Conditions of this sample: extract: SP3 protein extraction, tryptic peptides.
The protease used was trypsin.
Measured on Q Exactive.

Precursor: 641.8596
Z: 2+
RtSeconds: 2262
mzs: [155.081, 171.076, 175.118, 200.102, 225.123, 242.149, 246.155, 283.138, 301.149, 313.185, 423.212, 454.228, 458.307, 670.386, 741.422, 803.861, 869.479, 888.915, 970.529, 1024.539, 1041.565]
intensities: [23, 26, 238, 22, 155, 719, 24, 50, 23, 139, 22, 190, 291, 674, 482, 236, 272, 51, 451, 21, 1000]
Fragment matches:
- 175.118: y1+ +R
- 458.307: y4+ +LAV
- 670.386: y6+ +PD
- 741.422: y7+ +A
- 869.479: y8+ +Q
- 970.529: y9+ +T
- 1041.565: y10+ +A
- 242.149: b2+ +LQ
- 313.185: b3+ +A
- 1024.539: y10-NH3+
- 225.123: b2-NH3+
- 200.102: int QA
- 283.138: int QAT-H2O
- 301.149: int QAT
Proposed sequence: LQATQAPDLAVR (50%) or IQATQAPDLAVR (50%)
Mass alone cannot separate the I and L versions.